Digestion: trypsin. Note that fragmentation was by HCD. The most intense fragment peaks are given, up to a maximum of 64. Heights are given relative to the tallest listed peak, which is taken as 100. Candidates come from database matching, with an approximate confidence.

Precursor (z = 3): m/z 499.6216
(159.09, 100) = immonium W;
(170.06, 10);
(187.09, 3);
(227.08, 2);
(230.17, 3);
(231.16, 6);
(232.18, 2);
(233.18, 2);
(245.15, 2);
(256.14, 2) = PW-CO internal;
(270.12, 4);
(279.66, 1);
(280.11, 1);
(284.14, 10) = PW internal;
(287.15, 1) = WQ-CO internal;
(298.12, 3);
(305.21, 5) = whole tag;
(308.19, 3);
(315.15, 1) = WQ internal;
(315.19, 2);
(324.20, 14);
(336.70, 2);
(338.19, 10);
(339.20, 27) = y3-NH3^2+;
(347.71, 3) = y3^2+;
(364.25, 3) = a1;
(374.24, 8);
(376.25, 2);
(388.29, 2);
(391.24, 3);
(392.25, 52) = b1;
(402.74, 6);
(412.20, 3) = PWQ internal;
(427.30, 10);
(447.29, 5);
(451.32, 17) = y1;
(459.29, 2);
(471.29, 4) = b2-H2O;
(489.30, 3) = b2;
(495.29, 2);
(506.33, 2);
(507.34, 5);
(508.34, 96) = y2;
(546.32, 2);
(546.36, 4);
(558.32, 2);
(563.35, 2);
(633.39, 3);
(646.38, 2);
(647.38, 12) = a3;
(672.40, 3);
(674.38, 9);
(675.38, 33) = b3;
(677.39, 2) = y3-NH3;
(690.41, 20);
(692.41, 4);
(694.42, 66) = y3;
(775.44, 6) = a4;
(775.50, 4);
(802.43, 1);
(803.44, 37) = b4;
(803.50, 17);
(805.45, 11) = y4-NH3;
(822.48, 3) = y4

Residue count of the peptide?
7 residues in total.

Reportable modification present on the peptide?
Yes, the peptide bears a TMTpro tag on the N-terminus and a TMTpro tag on K7.

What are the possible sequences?
(+304.21)-SPWQWGK(+304.21)
Confidence: 99%